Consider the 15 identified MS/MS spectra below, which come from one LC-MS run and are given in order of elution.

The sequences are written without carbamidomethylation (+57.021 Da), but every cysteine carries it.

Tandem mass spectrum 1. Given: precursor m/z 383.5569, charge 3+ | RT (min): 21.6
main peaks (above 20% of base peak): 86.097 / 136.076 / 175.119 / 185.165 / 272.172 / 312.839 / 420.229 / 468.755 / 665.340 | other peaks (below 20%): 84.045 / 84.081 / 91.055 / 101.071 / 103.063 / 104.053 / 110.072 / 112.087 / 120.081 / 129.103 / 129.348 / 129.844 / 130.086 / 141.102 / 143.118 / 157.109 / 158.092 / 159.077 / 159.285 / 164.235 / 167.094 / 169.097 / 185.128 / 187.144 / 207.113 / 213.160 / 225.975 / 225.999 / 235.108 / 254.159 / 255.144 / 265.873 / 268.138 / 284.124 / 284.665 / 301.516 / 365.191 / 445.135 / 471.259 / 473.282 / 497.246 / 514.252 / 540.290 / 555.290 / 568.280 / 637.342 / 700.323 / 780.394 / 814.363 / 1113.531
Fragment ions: 175.119 (y(1) +R) | 272.172 (y(2) +P) | 555.290 (y(5) +PGE) | 420.229 (y(8)^2 +AGR) | 468.755 (y(9)^2 +P) | 312.839 (y(9)^3) | 213.160 (b(2) +VL) | 157.109 (y(1)-H2O) | 158.092 (y(1)-NH3) | 254.159 (y(2)-H2O) | 255.144 (y(2)-NH3) | 185.165 (a(2)) | 141.102 (PA-CO internal) | 169.097 (PA internal) | 284.124 (PGE internal) | 84.045 (imm E-H2O) | 86.097 (imm L/I) | 112.087 (imm R-NH3)
Possible identities:
- VLPAGRPGEPR, 0.99
Explained intensity: 61%; Backbone bonds with an ion: 5 of 10; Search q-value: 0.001; Order taken from the database: V1-L2, A4-R6, P7-E9

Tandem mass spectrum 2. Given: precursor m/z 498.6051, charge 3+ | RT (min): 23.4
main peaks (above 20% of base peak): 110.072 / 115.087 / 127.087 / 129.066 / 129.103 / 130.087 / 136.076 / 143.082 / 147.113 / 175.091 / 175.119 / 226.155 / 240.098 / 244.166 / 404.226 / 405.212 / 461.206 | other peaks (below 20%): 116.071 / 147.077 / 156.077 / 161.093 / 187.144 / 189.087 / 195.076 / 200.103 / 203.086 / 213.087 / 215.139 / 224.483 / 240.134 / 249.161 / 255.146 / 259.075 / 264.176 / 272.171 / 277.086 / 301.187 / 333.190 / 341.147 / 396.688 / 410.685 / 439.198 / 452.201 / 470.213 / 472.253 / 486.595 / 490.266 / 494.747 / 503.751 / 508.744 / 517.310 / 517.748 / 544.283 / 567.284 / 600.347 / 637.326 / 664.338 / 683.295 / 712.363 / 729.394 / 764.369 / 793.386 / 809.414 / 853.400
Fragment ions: 147.113 (y(1) +K) | 244.166 (y(2) +P) | 470.213 (b(8)^2) | 129.103 (y(1)-H2O) | 130.087 (y(1)-NH3) | 226.155 (y(2)-H2O) | 240.098 (b(2)-H2O) | 683.295 (b(6)-H2O) | 410.685 (b(7)-H2O^2) | 461.206 (b(8)-H2O^2) | 517.748 (b(9)-H2O^2) | 567.284 (b(10)-H2O^2) | 110.072 (imm H)
Possible identities:
- EQEKADHTIVVPK, 0.90
Explained intensity: 37%; Backbone bonds with an ion: 3 of 12; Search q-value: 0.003; Organism: Streptomyces peucetius; Order taken from the database: E1-T8, I9-V11

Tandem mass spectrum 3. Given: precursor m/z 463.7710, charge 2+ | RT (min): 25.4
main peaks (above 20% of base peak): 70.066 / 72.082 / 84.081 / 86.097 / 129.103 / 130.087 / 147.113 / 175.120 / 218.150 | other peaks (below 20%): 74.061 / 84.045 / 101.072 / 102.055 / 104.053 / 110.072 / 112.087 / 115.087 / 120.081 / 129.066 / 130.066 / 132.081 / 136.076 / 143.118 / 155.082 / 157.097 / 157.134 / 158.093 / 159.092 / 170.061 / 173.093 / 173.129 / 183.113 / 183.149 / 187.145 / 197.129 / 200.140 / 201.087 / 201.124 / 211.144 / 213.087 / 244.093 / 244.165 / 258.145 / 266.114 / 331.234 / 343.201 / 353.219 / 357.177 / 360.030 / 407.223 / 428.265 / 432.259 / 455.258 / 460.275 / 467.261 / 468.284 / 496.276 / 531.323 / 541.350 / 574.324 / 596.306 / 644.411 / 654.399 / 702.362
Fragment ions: 147.113 (y(1) +K) | 218.150 (y(2) +A) | 331.234 (y(3) +I) | 460.275 (y(4) +E) | 574.324 (y(5) +N) | 353.219 (b(3) +[-17.0265]-QIK) | 467.261 (b(4) +N) | 596.306 (b(5) +E) | 129.103 (y(1)-H2O) | 130.087 (y(1)-NH3) | 200.140 (y(2)-H2O) | 201.124 (y(2)-NH3) | 343.201 (y(6)-NH3^2) | 84.045 (a(1)) | 197.129 (a(2)) | 455.258 (precursor-NH3^2) | 357.177 (NEI internal) | 84.081 (imm K-NH3) | 86.097 (imm L/I) | 101.072 (imm Q) | 102.055 (imm E)
Possible identities:
- [-17.0265]-QIKNEIAK, 0.99
Explained intensity: 58%; Backbone bonds with an ion: 5 of 7; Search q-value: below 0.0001; Organism: Streptomyces peucetius; Order taken from the database: Q1-K3

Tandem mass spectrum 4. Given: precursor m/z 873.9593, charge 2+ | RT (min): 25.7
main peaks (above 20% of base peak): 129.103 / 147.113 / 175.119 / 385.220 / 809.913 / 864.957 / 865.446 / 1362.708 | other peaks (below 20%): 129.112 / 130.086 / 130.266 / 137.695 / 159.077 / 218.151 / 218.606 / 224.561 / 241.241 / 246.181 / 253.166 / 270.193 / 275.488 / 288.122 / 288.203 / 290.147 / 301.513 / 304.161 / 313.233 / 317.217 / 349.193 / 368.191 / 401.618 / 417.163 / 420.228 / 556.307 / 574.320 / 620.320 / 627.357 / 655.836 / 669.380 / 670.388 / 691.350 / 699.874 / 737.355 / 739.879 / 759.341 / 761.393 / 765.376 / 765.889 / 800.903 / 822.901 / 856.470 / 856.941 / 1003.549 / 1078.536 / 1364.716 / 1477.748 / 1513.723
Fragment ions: 147.113 (y(1) +K) | 218.151 (y(2) +A) | 349.193 (y(3) +M) | 420.228 (y(4) +A) | 1078.536 (y(10)) | 1362.708 (y(13) +AGR) | 1477.748 (y(14) +D) | 270.193 (b(2) +LR) | 385.220 (b(3) +D) | 669.380 (b(6) +AGR) | 699.874 (b(13)^2) | 765.376 (b(14)^2 +M) | 800.903 (b(15)^2 +A) | 129.103 (y(1)-H2O) | 130.086 (y(1)-NH3) | 253.166 (b(2)-NH3) | 368.191 (b(3)-NH3) | 620.320 (b(11)-NH3^2) | 655.836 (b(12)-NH3^2) | 691.350 (b(13)-NH3^2) | 864.957 (precursor-H2O^2) | 865.446 (precursor-NH3^2) | 129.112 (imm R)
Possible identities:
- LRDAGRPFSQQAAMAK, 0.90
Explained intensity: 49%; Backbone bonds with an ion: 7 of 15; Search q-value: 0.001; Organism: Streptomyces peucetius; Order taken from the database: L1-R2, A4-R6, P7-A12

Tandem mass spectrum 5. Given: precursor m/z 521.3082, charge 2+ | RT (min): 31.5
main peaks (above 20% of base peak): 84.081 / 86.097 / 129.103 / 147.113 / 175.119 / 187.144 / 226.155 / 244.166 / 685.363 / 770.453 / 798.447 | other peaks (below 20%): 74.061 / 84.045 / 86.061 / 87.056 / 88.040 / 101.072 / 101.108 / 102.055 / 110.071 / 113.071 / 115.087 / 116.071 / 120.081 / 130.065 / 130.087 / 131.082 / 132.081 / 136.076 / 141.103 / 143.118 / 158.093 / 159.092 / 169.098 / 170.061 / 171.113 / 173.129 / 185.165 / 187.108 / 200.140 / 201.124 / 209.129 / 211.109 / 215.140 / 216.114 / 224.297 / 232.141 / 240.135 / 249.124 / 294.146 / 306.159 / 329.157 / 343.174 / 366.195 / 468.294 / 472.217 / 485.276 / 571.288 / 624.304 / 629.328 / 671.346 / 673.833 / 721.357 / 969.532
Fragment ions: 147.113 (y(1) +K) | 244.166 (y(2) +P) | 329.157 (b(3) +GRD) | 685.363 (b(7)) | 798.447 (b(8) +L) | 129.103 (y(1)-H2O) | 130.087 (y(1)-NH3) | 226.155 (y(2)-H2O) | 306.159 (b(6)-NH3^2) | 770.453 (a(8)) | 84.081 (imm K-NH3) | 86.097 (imm L/I) | 88.040 (imm D) | 101.108 (imm K)
Possible identities:
- GRDLVSGLPK, 0.90
Explained intensity: 58%; Backbone bonds with an ion: 4 of 9; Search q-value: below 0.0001; Organism: Streptomyces peucetius; Order taken from the database: G1-D3, L4-G7

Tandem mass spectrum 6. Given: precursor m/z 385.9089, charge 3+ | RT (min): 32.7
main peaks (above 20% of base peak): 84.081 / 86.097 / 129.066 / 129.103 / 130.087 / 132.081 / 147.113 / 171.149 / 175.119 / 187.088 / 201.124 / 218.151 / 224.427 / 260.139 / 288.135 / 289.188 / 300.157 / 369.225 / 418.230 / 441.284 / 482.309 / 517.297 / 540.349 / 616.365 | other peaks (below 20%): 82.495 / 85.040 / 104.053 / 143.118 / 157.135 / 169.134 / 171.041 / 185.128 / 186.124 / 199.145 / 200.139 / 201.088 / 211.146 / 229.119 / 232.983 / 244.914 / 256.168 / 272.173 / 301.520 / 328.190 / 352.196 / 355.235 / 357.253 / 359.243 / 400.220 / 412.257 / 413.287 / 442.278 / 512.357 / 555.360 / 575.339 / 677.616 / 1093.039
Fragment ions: 147.113 (y(1) +K) | 218.151 (y(2) +A) | 289.188 (y(3) +A) | 418.230 (y(4) +E) | 517.297 (y(5) +V) | 616.365 (y(6) +V) | 186.124 (b(2) +GK) | 441.284 (b(5) +ALA) | 540.349 (b(6) +V) | 129.103 (y(1)-H2O) | 130.087 (y(1)-NH3) | 200.139 (y(2)-H2O) | 201.124 (y(2)-NH3) | 400.220 (y(4)-H2O) | 413.287 (a(5)) | 512.357 (a(6)) | 256.168 (ALA internal) | 300.157 (VEA internal) | 355.235 (ALAV internal) | 84.081 (imm K-NH3) | 86.097 (imm L/I)
Possible identities:
- GKALAVVVEAAK, 0.99
Explained intensity: 40%; Backbone bonds with an ion: 8 of 11; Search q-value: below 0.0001; Organism: Streptomyces peucetius; Order taken from the database: G1-K2, A3-A5

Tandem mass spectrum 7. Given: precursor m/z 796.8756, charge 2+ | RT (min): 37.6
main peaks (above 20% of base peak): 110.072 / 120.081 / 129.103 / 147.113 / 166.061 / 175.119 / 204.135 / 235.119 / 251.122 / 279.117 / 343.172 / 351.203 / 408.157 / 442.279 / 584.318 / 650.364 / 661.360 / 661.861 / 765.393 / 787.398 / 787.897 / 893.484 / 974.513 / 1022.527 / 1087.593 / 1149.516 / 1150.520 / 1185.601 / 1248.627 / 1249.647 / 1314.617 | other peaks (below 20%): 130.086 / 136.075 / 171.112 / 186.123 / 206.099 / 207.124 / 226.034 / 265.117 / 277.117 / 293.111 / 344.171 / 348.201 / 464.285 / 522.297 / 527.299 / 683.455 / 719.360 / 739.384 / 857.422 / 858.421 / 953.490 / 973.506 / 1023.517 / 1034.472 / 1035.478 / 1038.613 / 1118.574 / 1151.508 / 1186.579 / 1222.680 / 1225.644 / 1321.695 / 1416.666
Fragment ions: 175.119 (y(1) +R) | 522.297 (y(4) +AIY) | 650.364 (y(6) +GA) | 765.393 (y(7) +D) | 893.484 (y(8) +K) | 1022.527 (y(9) +E) | 1185.601 (y(10) +Y) | 1314.617 (y(11) +E) | 279.117 (b(2) +MF) | 408.157 (b(3) +E) | 251.122 (a(2)) | 120.081 (imm F) | 136.075 (imm Y)
Possible identities:
- MFEYEKDGAAIYR, 0.99
Explained intensity: 28%; Backbone bonds with an ion: 8 of 12; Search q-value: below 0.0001; Organism: Streptomyces peucetius; Order taken from the database: M1-F2, G8-A9, A10-Y12

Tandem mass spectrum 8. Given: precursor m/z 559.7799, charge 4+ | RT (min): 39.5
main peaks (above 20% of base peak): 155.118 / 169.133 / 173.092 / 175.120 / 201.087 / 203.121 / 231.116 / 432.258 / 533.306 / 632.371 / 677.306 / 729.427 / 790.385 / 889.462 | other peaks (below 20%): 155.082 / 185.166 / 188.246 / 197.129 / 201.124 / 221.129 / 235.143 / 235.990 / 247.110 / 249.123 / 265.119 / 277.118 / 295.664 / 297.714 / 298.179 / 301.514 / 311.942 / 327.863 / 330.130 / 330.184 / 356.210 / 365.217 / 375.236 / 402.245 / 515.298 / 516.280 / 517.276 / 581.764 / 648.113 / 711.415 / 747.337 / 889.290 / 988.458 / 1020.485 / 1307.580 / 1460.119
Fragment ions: 175.120 (y(1) +R) | 375.236 (y(3) +TV) | 432.258 (y(4) +G) | 533.306 (y(5) +T) | 632.371 (y(6) +V) | 729.427 (y(7) +P) | 365.217 (y(7)^2) | 201.087 (b(2) +AE) | 330.130 (b(3) +E) | 515.298 (y(5)-H2O) | 516.280 (y(5)-NH3) | 711.415 (y(7)-H2O) | 356.210 (y(7)-H2O^2) | 173.092 (a(2)) | 169.133 (PV-CO internal) | 197.129 (PV internal) | 201.124 (VT internal) | 221.129 (TF-CO internal) | 249.123 (TF internal) | 277.118 (FE internal) | 298.179 (PVT internal)
Possible identities:
- AEEYGSHDKTFEIPVTGTVR, 0.90
Explained intensity: 58%; Backbone bonds with an ion: 8 of 19; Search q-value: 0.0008; Organism: Streptomyces peucetius; Order taken from the database: A1-E2, Y4-I13, T18-V19
Probably mixed in: VMVICDNLR [z=2] - 231.116 (b(2)) | 330.184 (b(3)) | 402.245 (y(3)) | 517.276 (y(4)) | 677.306 (y(5)) | 790.385 (y(6)) | 889.462 (y(7))

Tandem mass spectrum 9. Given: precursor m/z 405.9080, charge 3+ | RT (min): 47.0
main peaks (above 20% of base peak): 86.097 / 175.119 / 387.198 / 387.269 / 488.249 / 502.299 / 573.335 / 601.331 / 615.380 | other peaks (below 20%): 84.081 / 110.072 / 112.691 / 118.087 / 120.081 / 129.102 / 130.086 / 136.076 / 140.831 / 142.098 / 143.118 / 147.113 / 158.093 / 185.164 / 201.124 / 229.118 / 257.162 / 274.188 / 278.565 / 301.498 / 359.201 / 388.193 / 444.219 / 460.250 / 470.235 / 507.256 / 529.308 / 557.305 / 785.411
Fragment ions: 175.119 (y(1) +R) | 274.188 (y(2) +V) | 387.269 (y(3) +L) | 502.299 (y(4) +D) | 615.380 (y(5) +I) | 387.198 (b(3) +RTE) | 488.249 (b(4) +T) | 601.331 (b(5) +L) | 158.093 (y(1)-NH3) | 257.162 (y(2)-NH3) | 470.235 (b(4)-H2O) | 359.201 (a(3)) | 460.250 (a(4)) | 573.335 (a(5)) | 201.124 (ID-CO internal) | 229.118 (ID internal) | 86.097 (imm L/I)
Possible identities:
- RTETLIDLVR, 0.99
Explained intensity: 78%; Backbone bonds with an ion: 7 of 9; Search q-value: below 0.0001; Order taken from the database: R1-E3

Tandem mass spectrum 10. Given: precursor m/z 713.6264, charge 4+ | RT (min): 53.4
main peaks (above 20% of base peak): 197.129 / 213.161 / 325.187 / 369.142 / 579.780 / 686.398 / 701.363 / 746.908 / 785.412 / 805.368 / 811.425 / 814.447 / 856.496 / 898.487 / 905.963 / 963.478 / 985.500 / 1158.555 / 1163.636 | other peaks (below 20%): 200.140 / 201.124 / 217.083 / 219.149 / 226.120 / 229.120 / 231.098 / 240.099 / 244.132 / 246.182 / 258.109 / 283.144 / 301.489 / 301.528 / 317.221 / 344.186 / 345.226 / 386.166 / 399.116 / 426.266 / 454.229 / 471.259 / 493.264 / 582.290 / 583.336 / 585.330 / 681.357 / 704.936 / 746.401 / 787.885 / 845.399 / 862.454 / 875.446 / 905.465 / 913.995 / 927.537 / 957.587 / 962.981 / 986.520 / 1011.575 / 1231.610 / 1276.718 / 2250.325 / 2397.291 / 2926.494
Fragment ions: 246.182 (y(2) +VK) | 317.221 (y(3) +A) | 1163.636 (y(11)) | 1276.718 (y(12) +L) | 746.908 (y(14)^2 +SE) | 811.425 (y(15)^2 +E) | 905.465 (y(17)^2 +ST) | 962.981 (y(18)^2 +D) | 701.363 (b(6)) | 814.447 (b(7) +I) | 927.537 (b(8) +I) | 471.259 (KDVQ internal) | 905.963 (y(17)^2+i) | 963.478 (y(18)^2+i)
Possible identities:
- VGWKTEIIDSTESELGGYKDVQVAVK, 0.90
Explained intensity: 25%; Backbone bonds with an ion: 10 of 25; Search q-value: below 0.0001; Order taken from the database: V1-E6, S10-T11, S13-E14, G16-V23, V25-K26

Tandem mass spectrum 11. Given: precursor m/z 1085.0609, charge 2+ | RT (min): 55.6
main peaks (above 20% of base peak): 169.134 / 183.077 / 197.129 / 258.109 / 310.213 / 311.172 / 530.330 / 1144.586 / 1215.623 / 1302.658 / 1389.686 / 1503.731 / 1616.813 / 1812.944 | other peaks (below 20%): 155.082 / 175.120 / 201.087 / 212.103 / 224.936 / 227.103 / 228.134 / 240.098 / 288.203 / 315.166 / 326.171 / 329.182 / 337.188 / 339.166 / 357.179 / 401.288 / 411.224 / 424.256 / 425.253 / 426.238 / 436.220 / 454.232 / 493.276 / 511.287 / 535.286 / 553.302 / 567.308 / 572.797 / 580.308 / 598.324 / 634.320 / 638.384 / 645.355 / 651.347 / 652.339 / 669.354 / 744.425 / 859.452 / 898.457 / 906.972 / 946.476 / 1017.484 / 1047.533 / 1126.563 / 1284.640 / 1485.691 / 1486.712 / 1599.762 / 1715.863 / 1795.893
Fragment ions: 175.120 (y(1) +R) | 288.203 (y(2) +I) | 401.288 (y(3) +L) | 530.330 (y(4) +E) | 645.355 (y(5) +D) | 744.425 (y(6) +V) | 859.452 (y(7) +D) | 946.476 (y(8) +S) | 1047.533 (y(9) +T) | 1144.586 (y(10) +P) | 572.797 (y(10)^2) | 1215.623 (y(11) +A) | 1302.658 (y(12) +S) | 1389.686 (y(13) +S) | 1503.731 (y(14) +N) | 1616.813 (y(15) +L) | 1812.944 (y(17) +PV) | 906.972 (y(17)^2) | 201.087 (b(2) +EA) | 258.109 (b(3) +G) | 357.179 (b(4) +V) | 454.232 (b(5) +P) | 553.302 (b(6) +V) | 1284.640 (y(12)-H2O) | 1486.712 (y(14)-NH3) | 1795.893 (y(17)-NH3) | 898.457 (y(17)-NH3^2) | 183.077 (b(2)-H2O) | 240.098 (b(3)-H2O) | 339.166 (b(4)-H2O) | 436.220 (b(5)-H2O) | 535.286 (b(6)-H2O) | 329.182 (a(4)) | 426.238 (a(5)) | 169.134 (VP-CO internal) | 197.129 (VP internal) | 228.134 (LN internal) | 310.213 (PVL internal) | 315.166 (LNS internal) | 424.256 (PVLN internal) | 511.287 (PVLNS internal) | 598.324 (PVLNSS internal)
Possible identities:
- EAGVPVLNSSAPTSDVDELIR, 0.99
Explained intensity: 85%; Backbone bonds with an ion: 19 of 20; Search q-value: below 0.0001; Order taken from the database: E1-A2

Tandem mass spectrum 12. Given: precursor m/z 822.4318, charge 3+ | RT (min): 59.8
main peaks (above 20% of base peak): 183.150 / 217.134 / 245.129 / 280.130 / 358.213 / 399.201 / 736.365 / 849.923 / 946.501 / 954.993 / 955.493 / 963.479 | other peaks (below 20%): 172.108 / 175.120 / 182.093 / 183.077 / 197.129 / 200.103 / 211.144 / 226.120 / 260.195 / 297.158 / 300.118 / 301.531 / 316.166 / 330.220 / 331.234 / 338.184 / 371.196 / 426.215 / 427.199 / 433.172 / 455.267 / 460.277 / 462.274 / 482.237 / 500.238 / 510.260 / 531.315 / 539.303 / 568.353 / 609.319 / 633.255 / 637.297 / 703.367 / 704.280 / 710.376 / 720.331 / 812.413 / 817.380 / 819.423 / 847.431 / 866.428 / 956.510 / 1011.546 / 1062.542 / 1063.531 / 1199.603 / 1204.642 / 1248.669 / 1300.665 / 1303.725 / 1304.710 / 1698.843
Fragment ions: 260.195 (y(2) +LK) | 331.234 (y(3) +A) | 460.277 (y(4) +E) | 531.315 (y(5) +A) | 703.367 (y(7) +GD) | 866.428 (y(8) +Y) | 963.479 (y(9) +P) | 482.237 (y(9)^2) | 1062.542 (y(10) +V) | 1199.603 (y(11) +H) | 1300.665 (y(12) +T) | 1698.843 (y(16)) | 849.923 (y(16)^2) | 954.993 (y(18)^2 +PL) | 1011.546 (y(19)^2 +L) | 200.103 (b(2) +QA) | 297.158 (b(3) +P) | 182.093 (b(2)-H2O) | 183.077 (b(2)-NH3) | 280.130 (b(3)-NH3) | 426.215 (b(4)-H2O) | 427.199 (b(4)-NH3) | 539.303 (b(5)-H2O) | 1248.669 (b(12)-H2O) | 172.108 (a(2)) | 183.150 (LP-CO internal) | 197.129 (VP internal) | 211.144 (LP internal) | 217.134 (PF-CO internal) | 245.129 (PF internal) | 300.118 (PSD internal) | 316.166 (APF internal) | 338.184 (VTH internal) | 358.213 (PFL internal) | 433.172 (PYGD internal) | 455.267 (PFLP internal) | 500.238 (PSDVT internal) | 510.260 (PLPSD internal) | 568.353 (PFLPL internal) | 633.255 (PYGDAE internal) | 637.297 (PSDVTH internal) | 955.493 (y(18)^2+i)
Possible identities:
- QAPFLPLPSDVTHVPYGDAEALK, 0.99
Explained intensity: 78%; Backbone bonds with an ion: 15 of 22; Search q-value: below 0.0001; Order taken from the database: Q1-A2, P6-L7, P8-V11, G17-D18, L22-K23

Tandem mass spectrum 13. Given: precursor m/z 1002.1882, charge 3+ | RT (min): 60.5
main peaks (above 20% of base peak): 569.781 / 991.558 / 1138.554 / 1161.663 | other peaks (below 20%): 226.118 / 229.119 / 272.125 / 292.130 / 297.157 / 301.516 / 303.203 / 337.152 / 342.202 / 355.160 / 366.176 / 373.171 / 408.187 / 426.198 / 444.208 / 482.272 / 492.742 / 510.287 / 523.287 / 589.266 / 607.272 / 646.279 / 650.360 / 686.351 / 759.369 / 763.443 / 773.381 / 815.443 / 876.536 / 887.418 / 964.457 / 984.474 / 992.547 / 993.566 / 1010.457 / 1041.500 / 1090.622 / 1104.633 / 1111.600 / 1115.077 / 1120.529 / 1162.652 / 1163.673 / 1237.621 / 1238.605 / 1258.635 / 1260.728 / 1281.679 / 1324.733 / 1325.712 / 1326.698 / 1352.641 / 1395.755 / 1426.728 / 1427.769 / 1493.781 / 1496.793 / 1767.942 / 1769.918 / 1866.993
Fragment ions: 303.203 (y(3) +GVK) | 523.287 (y(5) +GY) | 686.351 (y(6) +Y) | 773.381 (y(7) +S) | 887.418 (y(8) +N) | 984.474 (y(9) +P) | 492.742 (y(9)^2) | 1041.500 (y(10) +G) | 1138.554 (y(11) +P) | 569.781 (y(11)^2) | 1237.621 (y(12) +V) | 1352.641 (y(13) +D) | 272.125 (b(3) +EAA) | 373.171 (b(4) +T) | 444.208 (b(5) +A) | 607.272 (b(6) +Y) | 1258.635 (b(12)) | 1426.728 (b(14) +PA) | 1767.942 (b(17) +LLD) | 1866.993 (b(18) +V) | 1120.529 (y(11)-H2O) | 355.160 (b(4)-H2O) | 426.198 (b(5)-H2O) | 589.266 (b(6)-H2O) | 646.279 (b(7)-H2O) | 759.369 (b(8)-H2O) | 229.119 (LD internal) | 292.130 (AYG internal) | 342.202 (LLD internal) | 366.176 (PGPN internal) | 482.272 (PLRD internal) | 650.360 (PLRDPA internal)
Possible identities:
- EAATAYGLPLRDPALLDVPGPNSYGYGVK, 0.99
Explained intensity: 59%; Backbone bonds with an ion: 16 of 28; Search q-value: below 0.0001; Order taken from the database: E1-A3, G7-D12, P13-A14, G25-Y26, G27-K29

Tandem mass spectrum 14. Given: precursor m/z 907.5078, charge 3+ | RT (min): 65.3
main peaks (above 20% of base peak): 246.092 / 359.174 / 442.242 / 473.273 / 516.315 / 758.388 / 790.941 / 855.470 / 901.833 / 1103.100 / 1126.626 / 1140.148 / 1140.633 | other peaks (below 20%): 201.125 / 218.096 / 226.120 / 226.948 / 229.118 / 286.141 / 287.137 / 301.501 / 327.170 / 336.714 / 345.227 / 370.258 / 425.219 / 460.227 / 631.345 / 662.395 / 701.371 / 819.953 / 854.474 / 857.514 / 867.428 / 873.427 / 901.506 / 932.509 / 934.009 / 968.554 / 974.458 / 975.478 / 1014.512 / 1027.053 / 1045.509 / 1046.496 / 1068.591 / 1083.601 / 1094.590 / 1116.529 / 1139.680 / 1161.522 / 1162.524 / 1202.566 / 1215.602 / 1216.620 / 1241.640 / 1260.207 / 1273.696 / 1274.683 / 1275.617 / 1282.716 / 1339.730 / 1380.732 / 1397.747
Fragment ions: 516.315 (y(4)) | 631.345 (y(5) +D) | 857.514 (y(7) +LL) | 1083.601 (y(9) +PE) | 1140.633 (y(10) +G) | 1397.747 (y(12) +QE) | 934.009 (y(16)^2) | 1027.053 (y(18)^2 +GE) | 1140.148 (y(20)^2 +LL) | 1282.716 (y(23)^2 +LGD) | 855.470 (y(23)^3) | 442.242 (b(4)) | 854.474 (b(8)) | 1068.591 (b(10) +TL) | 662.395 (b(12)^2 +VR) | 790.941 (b(14)^2 +QE) | 932.509 (b(17)^2 +GPE) | 1103.100 (b(20)^2 +LLD) | 1273.696 (b(23)^2 +LVE) | 287.137 (y(2)-NH3) | 968.554 (y(8)-H2O) | 425.219 (b(4)-NH3) | 1094.590 (b(20)-NH3^2) | 901.506 (precursor-H2O^3) | 901.833 (precursor-NH3^3) | 201.125 (DL-CO internal) | 229.118 (DL internal) | 286.141 (LGD internal)
Possible identities:
- RLGDLLGETLVRQEGPELLDLVER, 0.99
Explained intensity: 63%; Backbone bonds with an ion: 12 of 23; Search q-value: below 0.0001; Order taken from the database: L2-D4, G7-E8, T9-L10, V11-R12, Q13-E14, P16-E17, L21-E23

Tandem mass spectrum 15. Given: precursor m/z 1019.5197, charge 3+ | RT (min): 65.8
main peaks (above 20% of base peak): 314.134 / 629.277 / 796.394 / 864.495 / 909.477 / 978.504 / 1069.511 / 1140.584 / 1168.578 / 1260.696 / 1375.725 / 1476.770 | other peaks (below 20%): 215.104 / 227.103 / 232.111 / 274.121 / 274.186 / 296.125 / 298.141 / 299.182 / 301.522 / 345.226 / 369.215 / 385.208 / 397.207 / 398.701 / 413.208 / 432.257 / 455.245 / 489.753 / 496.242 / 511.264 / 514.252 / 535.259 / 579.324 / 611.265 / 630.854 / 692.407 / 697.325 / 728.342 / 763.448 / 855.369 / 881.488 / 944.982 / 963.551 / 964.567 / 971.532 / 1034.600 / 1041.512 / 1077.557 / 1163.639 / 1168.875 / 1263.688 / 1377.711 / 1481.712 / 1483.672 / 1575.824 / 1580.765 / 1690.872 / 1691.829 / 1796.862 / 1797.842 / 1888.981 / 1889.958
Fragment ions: 274.186 (y(2) +VR) | 345.226 (y(3) +A) | 432.257 (y(4) +S) | 579.324 (y(5) +F) | 692.407 (y(6) +L) | 763.448 (y(7) +A) | 864.495 (y(8) +T) | 963.551 (y(9) +V) | 1034.600 (y(10) +A) | 1163.639 (y(11) +E) | 1260.696 (y(12) +P) | 630.854 (y(12)^2) | 1375.725 (y(13) +D) | 1476.770 (y(14) +T) | 1575.824 (y(15) +V) | 1690.872 (y(16) +D) | 1888.981 (y(18) +PT) | 944.982 (y(18)^2) | 299.182 (b(3) +AAR) | 511.264 (b(5) +PD) | 697.325 (b(7) +AD) | 796.394 (b(8) +V) | 398.701 (b(8)^2) | 909.477 (b(9) +L) | 455.245 (b(9)^2) | 1069.511 (b(10) +C) | 535.259 (b(10)^2) | 1168.578 (b(11) +V) | 1481.712 (b(14) +PTD) | 1580.765 (b(15) +V) | 1796.862 (b(17) +TD) | 881.488 (a(9)) | 1041.512 (a(10)) | 1140.584 (a(11)) | 215.104 (DV internal) | 227.103 (PE internal) | 274.121 (LC internal) | 296.125 (PTD-H2O internal) | 298.141 (PEA internal) | 314.134 (PTD internal) | 397.207 (PEAV internal) | 514.252 (PTDVT internal) | 629.277 (PTDVTD internal)
Possible identities:
- AARPDADVLCVPTDVTDPEAVTALFSAVR, 0.99
Explained intensity: 82%; Backbone bonds with an ion: 22 of 28; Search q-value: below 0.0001; Order taken from the database: A1-R3, P4-D5, A6-D7, P12-T13, V28-R29

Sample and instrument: The sample is from Streptomyces peucetius subsp. caesius. Peptides were produced with trypsin as the protease. The fragmentation method was HCD, and the measurements were made on Q Exactive HF.